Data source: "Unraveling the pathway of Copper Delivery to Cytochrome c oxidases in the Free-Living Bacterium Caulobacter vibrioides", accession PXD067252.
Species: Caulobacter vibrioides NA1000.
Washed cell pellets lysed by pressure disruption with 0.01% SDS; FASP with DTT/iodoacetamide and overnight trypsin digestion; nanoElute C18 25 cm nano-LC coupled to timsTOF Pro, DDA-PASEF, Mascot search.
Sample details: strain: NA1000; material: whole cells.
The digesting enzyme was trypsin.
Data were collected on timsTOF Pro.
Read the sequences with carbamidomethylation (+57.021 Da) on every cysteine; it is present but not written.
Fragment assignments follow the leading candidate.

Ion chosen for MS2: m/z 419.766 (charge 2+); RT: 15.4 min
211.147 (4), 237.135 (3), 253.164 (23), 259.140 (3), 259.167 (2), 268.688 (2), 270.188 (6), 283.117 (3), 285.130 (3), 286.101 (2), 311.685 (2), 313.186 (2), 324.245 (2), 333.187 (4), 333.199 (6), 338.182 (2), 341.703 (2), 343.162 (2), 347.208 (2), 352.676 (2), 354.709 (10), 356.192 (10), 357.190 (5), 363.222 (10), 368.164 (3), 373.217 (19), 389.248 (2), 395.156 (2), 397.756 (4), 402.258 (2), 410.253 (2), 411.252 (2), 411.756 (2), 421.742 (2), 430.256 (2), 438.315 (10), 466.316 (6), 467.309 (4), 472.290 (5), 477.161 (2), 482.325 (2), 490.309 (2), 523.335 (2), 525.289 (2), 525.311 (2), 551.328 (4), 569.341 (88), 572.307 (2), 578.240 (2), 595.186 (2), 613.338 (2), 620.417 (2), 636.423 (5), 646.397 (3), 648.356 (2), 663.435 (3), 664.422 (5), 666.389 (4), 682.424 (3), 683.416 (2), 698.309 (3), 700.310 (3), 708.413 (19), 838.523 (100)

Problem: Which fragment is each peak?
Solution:
373.217: y(3) +PTR
472.290: y(4) +V
569.341: y(5) +P
363.222: y(6)(2+) +R
270.188: b(2) +LR
466.316: b(4) +PV
664.422: b(6) +PT
259.140: y(2)-NH3
356.192: y(3)-NH3
551.328: y(5)-H2O
708.413: y(6)-NH3
354.709: y(6)-NH3(2+)
253.164: b(2)-NH3
646.397: b(6)-H2O
636.423: a(6)
411.252: precursor-NH3(2+)
838.523: precursor

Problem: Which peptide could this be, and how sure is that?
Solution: LRPVPTR
Certainty: firm

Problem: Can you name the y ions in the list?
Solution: y3, y4, y5 and y6.

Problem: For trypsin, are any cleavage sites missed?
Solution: None.

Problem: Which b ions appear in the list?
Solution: b2, b4 and b6.

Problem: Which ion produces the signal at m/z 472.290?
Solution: m/z 472.290 is y(4): the last 4 residues (VPTR), charge 1+.